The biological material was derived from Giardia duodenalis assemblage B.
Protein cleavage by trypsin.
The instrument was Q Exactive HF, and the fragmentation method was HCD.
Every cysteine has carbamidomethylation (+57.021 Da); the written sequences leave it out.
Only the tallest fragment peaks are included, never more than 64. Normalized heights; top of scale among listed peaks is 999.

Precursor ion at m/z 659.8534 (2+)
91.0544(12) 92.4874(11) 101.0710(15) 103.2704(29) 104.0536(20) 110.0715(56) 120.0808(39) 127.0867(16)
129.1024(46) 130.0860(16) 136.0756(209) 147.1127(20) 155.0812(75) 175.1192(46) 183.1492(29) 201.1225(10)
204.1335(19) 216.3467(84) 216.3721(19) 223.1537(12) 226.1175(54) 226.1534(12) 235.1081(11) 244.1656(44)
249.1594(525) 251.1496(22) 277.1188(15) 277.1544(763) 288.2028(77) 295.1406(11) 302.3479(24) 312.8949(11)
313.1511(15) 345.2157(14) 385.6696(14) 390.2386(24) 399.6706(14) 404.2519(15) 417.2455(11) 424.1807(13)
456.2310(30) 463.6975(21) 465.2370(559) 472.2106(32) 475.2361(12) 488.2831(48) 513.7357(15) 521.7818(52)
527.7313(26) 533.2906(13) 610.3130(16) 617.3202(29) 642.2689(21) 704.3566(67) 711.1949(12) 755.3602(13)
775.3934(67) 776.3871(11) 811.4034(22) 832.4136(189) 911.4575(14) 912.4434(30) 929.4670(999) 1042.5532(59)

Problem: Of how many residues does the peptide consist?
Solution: The peptide has 12 residues.

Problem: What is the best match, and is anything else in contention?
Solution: YLIPGASEAELR [99%]

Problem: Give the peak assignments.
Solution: 175.1192 (y1+), 288.2028 (y2+), 417.2455 (y3+), 488.2831 (y4+), 617.3202 (y5+), 704.3566 (y6+), 775.3934 (y7+), 832.4136 (y8+), 929.4670 (y9+), 465.2370 (y9++), 1042.5532 (y10+), 521.7818 (y10++), 277.1544 (b2+), 390.2386 (b3+), 911.4575 (y9-H2O+), 912.4434 (y9-NH3+), 456.2310 (y9-H2O++), 249.1594 (a2+), 127.0867 (PG-CO internal), 155.0812 (PG internal), 226.1175 (PGA internal), 313.1511 (PGAS internal), 136.0756 (Imm-Y)

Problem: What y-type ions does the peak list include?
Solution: y1, y2, y3, y4, y5, y6, y7, y8, y9 and y10.

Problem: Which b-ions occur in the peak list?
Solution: b2 and b3.

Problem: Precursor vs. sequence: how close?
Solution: Using the theoretical m/z of 659.8537, one obtains an error of -0.5 ppm.

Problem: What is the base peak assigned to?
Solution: m/z 929.4670: y9+, the last 9 residues (PGASEAELR), charge 1+.